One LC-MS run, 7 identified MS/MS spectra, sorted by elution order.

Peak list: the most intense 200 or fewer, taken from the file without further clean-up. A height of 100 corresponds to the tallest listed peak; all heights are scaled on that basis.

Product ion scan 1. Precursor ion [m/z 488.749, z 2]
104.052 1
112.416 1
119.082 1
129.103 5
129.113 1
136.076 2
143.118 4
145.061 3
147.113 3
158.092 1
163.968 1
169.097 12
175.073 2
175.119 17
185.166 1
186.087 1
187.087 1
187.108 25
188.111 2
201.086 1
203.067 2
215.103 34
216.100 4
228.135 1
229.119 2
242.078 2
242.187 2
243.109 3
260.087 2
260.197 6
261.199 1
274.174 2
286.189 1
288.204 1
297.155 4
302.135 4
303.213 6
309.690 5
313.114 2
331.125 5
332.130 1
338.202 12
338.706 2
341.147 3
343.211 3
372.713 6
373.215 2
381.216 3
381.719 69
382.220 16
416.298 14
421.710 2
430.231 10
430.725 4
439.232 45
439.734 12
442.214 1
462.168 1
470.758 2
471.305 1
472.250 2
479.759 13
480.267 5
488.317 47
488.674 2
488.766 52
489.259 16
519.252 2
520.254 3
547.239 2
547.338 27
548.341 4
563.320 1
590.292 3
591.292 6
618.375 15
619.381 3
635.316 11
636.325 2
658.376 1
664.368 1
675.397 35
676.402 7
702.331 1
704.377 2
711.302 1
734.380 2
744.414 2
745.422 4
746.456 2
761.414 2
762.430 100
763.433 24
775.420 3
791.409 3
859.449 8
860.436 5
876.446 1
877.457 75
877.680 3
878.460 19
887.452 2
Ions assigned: y1 175.119; y3 343.211; y4 472.250; y5 635.316; y6 734.380; y7 791.409; b2 186.087; b3 243.109; y8-H2O 887.452; a2 158.092; immonium R 129.113; immonium Y 136.076; y5 isotope 636.325
Interpretation: ANGVYEAPR
Confidence: 0.90
Matched intensity: 5%
Bond coverage: 6 of 8
From protein: Cysteine-rich domain-containing protein (Celly_2605, F0R9S7)
Protein positions: 159-167
Taxon: Cellulophaga lytica
Further peaks fit a co-eluting peptide: VDSGAMLKR/2 at m/z 488.77, with b2 215.103; b3 302.135; y2 303.213; y3 416.298; y4 547.338; y5 618.375; y6 675.397; y7 762.430; y8 877.457

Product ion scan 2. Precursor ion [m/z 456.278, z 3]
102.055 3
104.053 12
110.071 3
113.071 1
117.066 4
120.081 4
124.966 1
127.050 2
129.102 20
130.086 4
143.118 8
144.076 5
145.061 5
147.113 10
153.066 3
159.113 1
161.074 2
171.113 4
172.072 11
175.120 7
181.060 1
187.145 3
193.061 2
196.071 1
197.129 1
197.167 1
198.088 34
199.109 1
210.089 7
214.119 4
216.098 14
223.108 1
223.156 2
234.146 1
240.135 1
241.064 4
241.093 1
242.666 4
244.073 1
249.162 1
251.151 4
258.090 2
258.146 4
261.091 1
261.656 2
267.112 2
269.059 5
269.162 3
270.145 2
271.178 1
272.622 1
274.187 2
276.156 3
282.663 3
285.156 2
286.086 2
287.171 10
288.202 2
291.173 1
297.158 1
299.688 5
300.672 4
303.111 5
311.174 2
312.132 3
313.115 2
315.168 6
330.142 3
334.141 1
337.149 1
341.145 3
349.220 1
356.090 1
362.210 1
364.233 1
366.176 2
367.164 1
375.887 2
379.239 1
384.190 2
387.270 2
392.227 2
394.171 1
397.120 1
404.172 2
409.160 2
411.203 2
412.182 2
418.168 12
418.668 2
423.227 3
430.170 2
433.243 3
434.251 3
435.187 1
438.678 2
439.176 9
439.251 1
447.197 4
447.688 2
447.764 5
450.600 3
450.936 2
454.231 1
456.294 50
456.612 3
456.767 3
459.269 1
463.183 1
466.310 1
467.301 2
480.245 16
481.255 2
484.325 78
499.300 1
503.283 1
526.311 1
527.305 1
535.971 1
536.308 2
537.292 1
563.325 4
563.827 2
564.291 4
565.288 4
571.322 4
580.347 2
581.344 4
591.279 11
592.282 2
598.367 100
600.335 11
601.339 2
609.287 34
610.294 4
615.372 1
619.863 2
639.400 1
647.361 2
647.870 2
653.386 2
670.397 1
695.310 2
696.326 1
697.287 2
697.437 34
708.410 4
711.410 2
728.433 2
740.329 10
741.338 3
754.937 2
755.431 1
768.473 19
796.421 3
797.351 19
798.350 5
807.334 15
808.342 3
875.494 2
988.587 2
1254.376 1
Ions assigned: y1 147.113; y4 503.283; y5 600.335; y5++ 300.672; y6 728.433; y7 875.494; y8 988.587; y9++ 563.325; y9+++ 375.887; y10++ 619.863; b5 639.400; y1-H2O 129.102; y1-NH3 130.086; y6-NH3 711.410; precursor-NH3+++ 450.600; immonium E 102.055; immonium H 110.071; immonium F 120.081; precursor-NH3+++ isotope 450.936; y9++ isotope 563.827; y5 isotope 601.339
Interpretation: KLHLFKPENIK
Confidence: 0.90
Matched intensity: 10%
Bond coverage: 8 of 10
From protein: Glycosyl hydrolase BNR repeat-containing protein (Celly_1400, F0RHW3)
Protein positions: 821-831
Taxon: Cellulophaga lytica
Further peaks fit a co-eluting peptide: GSAVNPVLR/2 at m/z 456.77, with b2 145.061; y1 175.120; b3 216.098; y2 288.202; b4 315.168; y3 387.270; y4 484.325; y5 598.367; y6 697.437; y7 768.473

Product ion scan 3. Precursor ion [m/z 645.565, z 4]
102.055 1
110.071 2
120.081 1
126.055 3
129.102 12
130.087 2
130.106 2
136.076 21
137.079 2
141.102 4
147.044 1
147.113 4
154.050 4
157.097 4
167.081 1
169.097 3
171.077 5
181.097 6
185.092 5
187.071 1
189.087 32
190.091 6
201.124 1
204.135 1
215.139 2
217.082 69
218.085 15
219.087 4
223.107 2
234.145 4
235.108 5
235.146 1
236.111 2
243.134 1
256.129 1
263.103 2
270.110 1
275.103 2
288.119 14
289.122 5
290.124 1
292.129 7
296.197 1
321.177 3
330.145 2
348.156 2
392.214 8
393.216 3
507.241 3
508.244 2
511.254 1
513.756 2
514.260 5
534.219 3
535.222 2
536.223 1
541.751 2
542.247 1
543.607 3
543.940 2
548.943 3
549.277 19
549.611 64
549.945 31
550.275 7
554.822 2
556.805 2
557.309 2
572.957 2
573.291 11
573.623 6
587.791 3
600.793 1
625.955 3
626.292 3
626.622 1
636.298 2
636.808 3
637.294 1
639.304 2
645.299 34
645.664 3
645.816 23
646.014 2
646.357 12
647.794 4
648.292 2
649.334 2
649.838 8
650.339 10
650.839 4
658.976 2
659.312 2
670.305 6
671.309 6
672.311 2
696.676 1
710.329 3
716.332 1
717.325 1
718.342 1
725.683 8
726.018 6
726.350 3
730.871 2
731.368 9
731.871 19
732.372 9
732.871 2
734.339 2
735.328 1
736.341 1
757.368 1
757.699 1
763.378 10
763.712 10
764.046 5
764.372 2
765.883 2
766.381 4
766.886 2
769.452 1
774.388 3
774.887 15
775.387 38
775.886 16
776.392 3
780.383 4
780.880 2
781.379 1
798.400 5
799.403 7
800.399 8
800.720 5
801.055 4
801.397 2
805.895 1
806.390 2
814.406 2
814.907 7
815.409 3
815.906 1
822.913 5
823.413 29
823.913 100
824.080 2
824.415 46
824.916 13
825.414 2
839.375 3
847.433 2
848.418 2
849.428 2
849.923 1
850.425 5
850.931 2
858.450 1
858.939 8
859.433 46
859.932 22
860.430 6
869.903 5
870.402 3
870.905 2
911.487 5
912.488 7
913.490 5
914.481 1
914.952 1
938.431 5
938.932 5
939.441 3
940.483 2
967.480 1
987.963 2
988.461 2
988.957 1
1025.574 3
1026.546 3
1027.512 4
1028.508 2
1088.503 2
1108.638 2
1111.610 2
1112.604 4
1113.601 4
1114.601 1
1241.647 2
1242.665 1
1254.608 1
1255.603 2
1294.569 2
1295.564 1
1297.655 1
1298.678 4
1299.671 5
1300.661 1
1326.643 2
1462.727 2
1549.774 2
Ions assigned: y5 710.329; y6 839.375; y7 967.480; y8++ 541.751; y10 1294.569; y10++ 647.794; y14++ 869.903; y15++ 938.431; y15+++ 625.955; y16++ 987.963; y16+++ 658.976; y17+++ 696.676; y18+++ 725.683; y19+++ 763.378; b2 292.129; b9 1026.546; b2-NH3 275.103; immonium E 102.055; immonium H 110.071; immonium F 120.081; immonium Y 136.076; immonium Y isotope 137.079; y15+++ isotope 626.292; y15+++ 2nd isotope 626.622; y10++ isotope 648.292; y16+++ isotope 659.312; y18+++ isotope 726.018; y18+++ 2nd isotope 726.350; y19+++ isotope 763.712; y19+++ 2nd isotope 764.046; y14++ isotope 870.402; y14++ 2nd isotope 870.905; y15++ isotope 938.932; y15++ 2nd isotope 939.441; y16++ isotope 988.461; y16++ 2nd isotope 988.957; y10 isotope 1295.564
Interpretation: YQISIVHGQMKPDDKEFEMQR
Confidence: 0.90
Matched intensity: 11%
Bond coverage: 12 of 20
From protein: ATP-dependent DNA helicase RecG (Celly_2760, F0RB00)
Protein positions: 518-538
Taxon: Cellulophaga lytica

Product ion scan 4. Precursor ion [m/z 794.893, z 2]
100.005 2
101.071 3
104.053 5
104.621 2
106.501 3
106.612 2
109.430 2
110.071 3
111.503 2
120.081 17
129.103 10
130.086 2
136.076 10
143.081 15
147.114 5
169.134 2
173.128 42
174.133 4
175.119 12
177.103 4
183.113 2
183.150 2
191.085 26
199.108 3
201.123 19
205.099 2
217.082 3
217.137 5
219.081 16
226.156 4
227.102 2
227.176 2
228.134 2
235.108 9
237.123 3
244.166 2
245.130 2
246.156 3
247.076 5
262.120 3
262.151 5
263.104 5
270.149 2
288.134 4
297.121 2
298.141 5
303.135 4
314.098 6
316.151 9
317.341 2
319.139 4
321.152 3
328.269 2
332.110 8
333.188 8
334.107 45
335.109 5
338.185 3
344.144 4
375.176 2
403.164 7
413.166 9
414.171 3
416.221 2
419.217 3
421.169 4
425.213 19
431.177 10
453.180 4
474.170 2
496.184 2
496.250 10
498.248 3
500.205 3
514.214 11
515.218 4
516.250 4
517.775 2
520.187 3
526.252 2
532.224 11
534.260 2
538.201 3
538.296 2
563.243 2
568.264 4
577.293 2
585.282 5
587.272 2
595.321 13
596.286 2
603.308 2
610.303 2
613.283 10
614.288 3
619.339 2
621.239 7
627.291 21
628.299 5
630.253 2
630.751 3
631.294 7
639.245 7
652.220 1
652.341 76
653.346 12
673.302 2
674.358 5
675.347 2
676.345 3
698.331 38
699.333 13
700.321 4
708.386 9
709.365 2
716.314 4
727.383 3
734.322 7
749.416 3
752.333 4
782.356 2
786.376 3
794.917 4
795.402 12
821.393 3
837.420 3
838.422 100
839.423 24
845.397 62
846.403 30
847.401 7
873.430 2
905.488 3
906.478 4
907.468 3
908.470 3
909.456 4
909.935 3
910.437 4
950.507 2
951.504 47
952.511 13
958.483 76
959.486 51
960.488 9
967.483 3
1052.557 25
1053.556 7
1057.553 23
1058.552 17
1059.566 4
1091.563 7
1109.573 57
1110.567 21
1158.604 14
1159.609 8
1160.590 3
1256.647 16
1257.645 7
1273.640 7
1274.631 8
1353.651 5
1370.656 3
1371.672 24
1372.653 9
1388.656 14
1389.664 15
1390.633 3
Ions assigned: y1 175.119; y2 262.151; y3 333.188; y4 496.250; y5 627.291; y6 698.331; y7 845.397; y8 958.483; y9 1057.553; y10 1158.604; y11 1273.640; y12 1388.656; b2 201.123; b3 316.151; b4 431.177; b5 532.224; b6 631.294; y12-H2O 1370.656; b2-H2O 183.113; b3-H2O 298.141; b4-H2O 413.166; b5-H2O 514.214; b6-H2O 613.283; b8-H2O 873.430; a2 173.128; precursor-NH3++ 786.376; internal-DDT-H2O 314.098; internal-DDT 332.110; internal-LDD 344.144; internal-MYAS 453.180; immonium M 104.053; immonium F 120.081; immonium Y 136.076; a2 isotope 174.133; b4-H2O isotope 414.171; b5-H2O isotope 515.218; b6-H2O isotope 614.288; y5 isotope 628.299; y6 isotope 699.333; y7 isotope 846.403; y7 2nd isotope 847.401; y8 isotope 959.486; y8 2nd isotope 960.488; y9 isotope 1058.552; y10 isotope 1159.609; y12 isotope 1389.664
Interpretation: SLDDTVLFAMYASR
Confidence: 0.99
Matched intensity: 42%
Bond coverage: 12 of 13
From protein: Beta-ketoacyl-acyl-carrier-protein synthase I (Celly_1035, F0REQ9)
Protein positions: 67-80
Taxon: Cellulophaga lytica

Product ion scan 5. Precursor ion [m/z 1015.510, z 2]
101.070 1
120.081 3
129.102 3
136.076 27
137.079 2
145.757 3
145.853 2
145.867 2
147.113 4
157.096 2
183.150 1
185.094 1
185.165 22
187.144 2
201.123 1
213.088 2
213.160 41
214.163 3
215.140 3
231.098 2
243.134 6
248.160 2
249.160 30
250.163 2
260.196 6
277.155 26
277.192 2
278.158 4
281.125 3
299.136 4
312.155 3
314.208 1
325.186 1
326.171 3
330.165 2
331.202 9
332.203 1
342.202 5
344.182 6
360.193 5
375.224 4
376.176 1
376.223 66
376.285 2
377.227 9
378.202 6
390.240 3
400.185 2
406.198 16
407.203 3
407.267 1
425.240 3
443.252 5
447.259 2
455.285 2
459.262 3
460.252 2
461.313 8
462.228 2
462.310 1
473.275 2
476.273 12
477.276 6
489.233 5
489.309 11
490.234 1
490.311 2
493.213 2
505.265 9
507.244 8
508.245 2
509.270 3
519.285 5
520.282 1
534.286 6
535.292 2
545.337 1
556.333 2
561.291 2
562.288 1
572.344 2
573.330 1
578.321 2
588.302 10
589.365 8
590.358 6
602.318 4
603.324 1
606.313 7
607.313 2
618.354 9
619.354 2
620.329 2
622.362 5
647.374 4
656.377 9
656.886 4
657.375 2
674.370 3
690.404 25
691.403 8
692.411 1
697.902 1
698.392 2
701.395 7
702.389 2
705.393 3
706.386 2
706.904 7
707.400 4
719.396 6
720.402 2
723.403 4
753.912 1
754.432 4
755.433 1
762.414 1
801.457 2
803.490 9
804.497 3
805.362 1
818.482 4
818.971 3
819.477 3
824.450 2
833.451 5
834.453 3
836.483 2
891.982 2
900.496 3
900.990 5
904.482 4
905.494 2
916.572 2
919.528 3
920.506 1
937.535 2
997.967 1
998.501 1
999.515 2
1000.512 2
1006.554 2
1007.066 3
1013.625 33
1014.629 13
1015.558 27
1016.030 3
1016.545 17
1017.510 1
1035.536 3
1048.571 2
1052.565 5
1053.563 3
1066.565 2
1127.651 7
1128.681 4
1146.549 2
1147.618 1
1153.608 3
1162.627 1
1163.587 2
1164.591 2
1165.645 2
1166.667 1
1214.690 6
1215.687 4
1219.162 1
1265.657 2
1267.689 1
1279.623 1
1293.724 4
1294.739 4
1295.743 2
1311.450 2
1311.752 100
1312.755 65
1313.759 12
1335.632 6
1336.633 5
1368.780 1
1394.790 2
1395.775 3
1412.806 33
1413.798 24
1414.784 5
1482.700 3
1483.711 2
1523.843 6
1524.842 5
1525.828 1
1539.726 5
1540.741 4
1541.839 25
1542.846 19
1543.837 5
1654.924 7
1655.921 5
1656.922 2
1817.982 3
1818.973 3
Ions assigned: y1 147.113; y2 248.160; y3 376.223; y4 447.259; y5 534.286; y6 647.374; y7 833.451; y8 904.482; y9 1035.536; y10 1163.587; y12 1335.632; y13 1482.700; y14 1539.726; b2 277.155; b3 378.202; y1-H2O 129.102; y9-H2O 1017.510; y9-H2O++ 509.270; y10-NH3 1146.549; b3-H2O 360.193; b4-H2O 473.275; a2 249.160; immonium Q 101.070; immonium F 120.081; immonium Y 136.076; immonium Y isotope 137.079; a2 isotope 250.163; b2 isotope 278.158; y3 isotope 377.227; y5 isotope 535.292; y7 isotope 834.453; y8 isotope 905.494; y10 isotope 1164.591; y12 isotope 1336.633; y13 isotope 1483.711; y14 isotope 1540.741
Interpretation: YLTLGFGDQMAWLSAQTK
Confidence: 0.99
Matched intensity: 21%
Bond coverage: 15 of 17
From protein: Integral membrane protein (Celly_1228, F0RG90)
Protein positions: 430-447
Taxon: Cellulophaga lytica
Further peaks fit a co-eluting peptide: VIYIETPSNPLLTITDLK/2 at m/z 1015.58, with b2 213.160; y2 260.196; y3 375.224; y4 476.273; b4 489.309; y6 690.404; b6 719.396; y7 803.490; y8 916.572; y9 1013.625; y12 1311.752; y13 1412.806; y14 1541.839; y15 1654.924; b15 1655.921; y16 1817.982

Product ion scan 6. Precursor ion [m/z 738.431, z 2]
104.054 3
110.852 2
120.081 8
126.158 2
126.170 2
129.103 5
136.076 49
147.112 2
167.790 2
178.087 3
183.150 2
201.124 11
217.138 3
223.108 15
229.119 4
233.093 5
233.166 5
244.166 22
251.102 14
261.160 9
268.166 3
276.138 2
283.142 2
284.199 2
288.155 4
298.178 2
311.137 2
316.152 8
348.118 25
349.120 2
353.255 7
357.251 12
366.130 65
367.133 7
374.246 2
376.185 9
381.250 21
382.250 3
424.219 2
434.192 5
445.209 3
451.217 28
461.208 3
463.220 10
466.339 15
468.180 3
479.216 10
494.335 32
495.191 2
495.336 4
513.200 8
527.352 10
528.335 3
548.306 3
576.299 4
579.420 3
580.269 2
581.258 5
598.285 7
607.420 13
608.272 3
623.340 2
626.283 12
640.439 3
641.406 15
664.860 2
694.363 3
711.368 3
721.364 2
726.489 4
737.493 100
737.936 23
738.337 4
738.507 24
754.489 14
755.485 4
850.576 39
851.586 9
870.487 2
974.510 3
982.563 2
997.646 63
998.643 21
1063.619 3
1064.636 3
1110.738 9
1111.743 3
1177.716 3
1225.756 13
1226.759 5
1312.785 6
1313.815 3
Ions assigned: y1 147.112; y2 244.166; y3 357.251; y5 527.352; y6 640.439; y8 850.576; y9 997.646; y10 1110.738; y11 1225.756; y12 1312.785; b2 251.102; b3 366.130; b4 479.216; b5 626.283; y1-H2O 129.103; b2-H2O 233.093; b3-H2O 348.118; b4-H2O 461.208; b5-H2O 608.272; b6-H2O 721.364; a2 223.108; a4 451.217; a5 598.285; internal-DI-CO 201.124; internal-DI 229.119; internal-IF-CO 233.166; internal-IF 261.160; internal-PIG 268.166; internal-IGL 284.199; internal-SDI 316.152; internal-IFL 374.246; internal-DIF 376.185; internal-LPIG 381.250; internal-SDIF 463.220; internal-PIGLL 494.335; immonium F 120.081; immonium Y 136.076; b3-H2O isotope 349.120; b3 isotope 367.133; internal-LPIG isotope 382.250; internal-PIGLL isotope 495.336; y8 isotope 851.586; y9 isotope 998.643; y10 isotope 1111.743; y11 isotope 1226.759
Interpretation: YSDIFLPIGLLPK
Confidence: 0.99
Matched intensity: 65%
Bond coverage: 10 of 12
From protein: Glycosyl hydrolase-like 10 domain-containing protein (Celly_2336, F0RGV1)
Protein positions: 184-196
Taxon: Cellulophaga lytica

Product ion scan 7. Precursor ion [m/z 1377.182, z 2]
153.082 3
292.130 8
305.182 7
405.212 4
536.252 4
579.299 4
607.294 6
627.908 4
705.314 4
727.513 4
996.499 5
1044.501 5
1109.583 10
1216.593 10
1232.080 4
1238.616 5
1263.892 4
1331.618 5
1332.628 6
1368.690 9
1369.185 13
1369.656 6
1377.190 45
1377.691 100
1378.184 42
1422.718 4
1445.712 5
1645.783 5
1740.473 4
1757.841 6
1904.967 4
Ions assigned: y3 305.182; y9 1044.501; y11 1216.593; y12 1331.618; y16 1757.841; y17 1904.967; b3 292.130; b4 405.212; b5 536.252; b6 607.294; b9 996.499; b10 1109.583; b11 1238.616; b13 1422.718; a6 579.299; precursor-NH3++ 1368.690; y12 isotope 1332.628; precursor-NH3++ isotope 1369.185
Interpretation: GYALMANKFLEAIDATYESNFVASK
Confidence: 0.90
Matched intensity: 33%
Bond coverage: 12 of 24
From protein: Lipolytic protein G-D-S-L family (Celly_1046, F0RES0)
Protein positions: 466-490
Taxon: Cellulophaga lytica

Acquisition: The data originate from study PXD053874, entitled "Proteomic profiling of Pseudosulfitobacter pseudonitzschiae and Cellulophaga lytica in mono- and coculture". Organisms in this study: Cellulophaga lytica and Pseudosulfitobacter pseudonitzschiae. The sample: material: cells from agar colonies; medium: RMAR agar (1.2% agar). Proteins were proteolysed with trypsin. Fragmentation by HCD; spectra measured on Orbitrap Exploris 480.